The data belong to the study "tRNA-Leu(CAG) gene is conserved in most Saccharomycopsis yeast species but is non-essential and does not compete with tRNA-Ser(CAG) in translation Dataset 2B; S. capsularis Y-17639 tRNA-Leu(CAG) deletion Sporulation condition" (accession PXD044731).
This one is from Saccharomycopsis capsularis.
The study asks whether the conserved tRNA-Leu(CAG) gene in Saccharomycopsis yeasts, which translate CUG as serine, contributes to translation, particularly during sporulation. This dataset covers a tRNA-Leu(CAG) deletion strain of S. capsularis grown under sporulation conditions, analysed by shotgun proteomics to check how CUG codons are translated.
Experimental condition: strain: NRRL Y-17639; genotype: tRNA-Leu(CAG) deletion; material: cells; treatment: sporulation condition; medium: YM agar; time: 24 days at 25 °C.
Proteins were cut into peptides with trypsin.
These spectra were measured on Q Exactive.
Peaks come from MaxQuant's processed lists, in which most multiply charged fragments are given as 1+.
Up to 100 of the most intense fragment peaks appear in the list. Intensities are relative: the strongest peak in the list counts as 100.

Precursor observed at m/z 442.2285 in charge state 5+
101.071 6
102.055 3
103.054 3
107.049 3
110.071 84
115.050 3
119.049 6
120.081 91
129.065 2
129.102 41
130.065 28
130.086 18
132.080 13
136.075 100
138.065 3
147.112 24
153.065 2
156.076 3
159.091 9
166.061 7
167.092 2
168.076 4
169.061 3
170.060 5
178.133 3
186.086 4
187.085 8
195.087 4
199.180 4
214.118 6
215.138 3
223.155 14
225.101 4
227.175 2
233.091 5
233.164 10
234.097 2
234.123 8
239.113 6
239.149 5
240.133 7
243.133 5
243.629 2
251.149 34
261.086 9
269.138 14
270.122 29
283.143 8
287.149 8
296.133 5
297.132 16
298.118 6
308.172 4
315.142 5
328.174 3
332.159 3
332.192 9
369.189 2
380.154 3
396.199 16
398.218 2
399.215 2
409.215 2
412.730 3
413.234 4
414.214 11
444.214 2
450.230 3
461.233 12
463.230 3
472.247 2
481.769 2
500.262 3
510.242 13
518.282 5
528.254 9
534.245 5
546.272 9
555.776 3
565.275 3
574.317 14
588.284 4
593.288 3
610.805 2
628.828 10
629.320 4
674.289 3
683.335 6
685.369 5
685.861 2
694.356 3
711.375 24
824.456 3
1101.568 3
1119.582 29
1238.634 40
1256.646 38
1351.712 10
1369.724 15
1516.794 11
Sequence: QWVNYFLHTGHLHIEGQK - 0.99
Elemental formula: C103H147N29O26 | Intensity explained: 73% | Cleavages seen: 13 of 17 | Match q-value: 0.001 | Observed mass: 2206.106 Da
Interpreted peaks:
a1	101.071
imm. E	102.055
imm. H	110.071
imm. F	120.081
y1-H2O	129.102
y1-NH3	130.086
imm. Y	136.075
y1	147.112
imm. W	159.091
internal-GH-CO	167.092
internal-GQ	186.086
internal-GH	195.087
internal-VN	214.118
internal-IE-CO	215.138
internal-LH-CO	223.155
internal-HT	239.113
internal-IE	243.133
internal-LH	251.149
a2	287.149
internal-HTG	296.133
b2-H2O	297.132
b2-NH3	298.118
internal-GHL	308.172
b2	315.142
y3	332.192
b3-H2O	396.199
internal-FLH	398.218
internal-LHTG	409.215
y7²⁺	412.730
b3	414.214
y4	461.233
a4	500.262
b4-H2O	510.242
b4	528.254
y5	574.317
y11²⁺	628.828
b5-NH3	674.289
y12²⁺	685.369
y6-NH3	694.356
y6	711.375
y7	824.456
y10-H2O	1101.568
y10	1119.582
y11-H2O	1238.634
y11	1256.646
y12-H2O	1351.712
y12	1369.724
y13	1516.794